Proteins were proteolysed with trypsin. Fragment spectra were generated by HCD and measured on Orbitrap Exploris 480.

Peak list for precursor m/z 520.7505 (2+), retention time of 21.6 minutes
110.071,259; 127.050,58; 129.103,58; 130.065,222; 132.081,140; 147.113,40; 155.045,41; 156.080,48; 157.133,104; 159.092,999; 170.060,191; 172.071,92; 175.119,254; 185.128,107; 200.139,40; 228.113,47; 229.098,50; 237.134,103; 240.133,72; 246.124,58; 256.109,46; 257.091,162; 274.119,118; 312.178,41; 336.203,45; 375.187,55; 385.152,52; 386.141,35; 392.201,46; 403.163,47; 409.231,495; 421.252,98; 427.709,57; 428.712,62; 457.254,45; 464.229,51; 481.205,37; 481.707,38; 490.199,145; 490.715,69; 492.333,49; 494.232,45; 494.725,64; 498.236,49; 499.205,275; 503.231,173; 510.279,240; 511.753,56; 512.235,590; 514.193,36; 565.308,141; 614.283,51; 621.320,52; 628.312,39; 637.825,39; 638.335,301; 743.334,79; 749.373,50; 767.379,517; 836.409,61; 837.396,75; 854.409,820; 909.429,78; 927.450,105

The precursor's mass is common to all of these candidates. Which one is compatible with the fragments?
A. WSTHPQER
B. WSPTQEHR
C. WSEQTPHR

C, WSEQTPHR. The matched b and y ions number 5 for A, 6 for B and 10 for C.

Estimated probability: 99%
Fragment annotation:
mz,ion
110.071,H immonium
159.092,W immonium
175.119,y1+
246.124,a2+
256.109,b2-H2O+
274.119,b2+
312.178,y2+
375.187,y6-H2O++
385.152,b3-H2O+
392.201,y3-NH3+
403.163,b3+
409.231,y3+
427.709,y7++
464.229,internal QTPH
510.279,y4+
512.235,parent-NH3++
514.193,b4-NH3+
638.335,y5+
749.373,y6-H2O+
767.379,y6+
836.409,y7-H2O+
854.409,y7+